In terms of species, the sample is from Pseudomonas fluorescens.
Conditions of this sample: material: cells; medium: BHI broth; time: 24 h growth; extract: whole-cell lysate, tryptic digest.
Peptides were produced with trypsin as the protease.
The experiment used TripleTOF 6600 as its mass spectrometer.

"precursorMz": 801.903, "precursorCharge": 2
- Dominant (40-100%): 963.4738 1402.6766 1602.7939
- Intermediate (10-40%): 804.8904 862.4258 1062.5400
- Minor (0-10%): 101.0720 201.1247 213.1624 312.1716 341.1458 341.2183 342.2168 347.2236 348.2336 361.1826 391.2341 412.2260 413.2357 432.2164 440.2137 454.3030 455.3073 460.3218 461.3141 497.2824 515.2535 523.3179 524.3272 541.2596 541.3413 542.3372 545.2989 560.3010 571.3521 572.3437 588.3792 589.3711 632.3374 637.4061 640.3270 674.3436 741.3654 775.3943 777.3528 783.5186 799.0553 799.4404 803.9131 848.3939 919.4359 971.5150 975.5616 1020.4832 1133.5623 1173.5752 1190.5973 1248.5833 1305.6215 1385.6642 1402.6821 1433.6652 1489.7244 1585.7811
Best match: LSPDQVTSTELAGER
Conf.: very strong
Chemical formula: C66H111N19O27 | Calculated monoisotopic mass: 1601.7897 Da | Explained intensity: 60% | Backbone bonds with an ion: 12 of 14 | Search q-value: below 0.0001 | Protein match: Phosphoglucomutase (pgm, A0A5E7SIS8) | Protein's organism: Pseudomonas fluorescens | Residues the ladder does not order: G13-R15
Annotation:
prec: 1602.7939
y9: 963.4738
y10: 1062.5400
y8: 862.4258
y11: 1190.5973
y12: 1305.6215
y13: 1402.6821
b6: 640.3270
PDQ internal: 341.1458
y6: 674.3436
y7: 775.3943
y14: 1489.7244
y5: 545.2989
PDQV internal: 440.2137
Q immonium: 101.0720
y13-NH3: 1385.6642
y11-NH3: 1173.5752
b5: 541.2596
y4: 432.2164
b7: 741.3654
b2: 201.1247
y3: 361.1826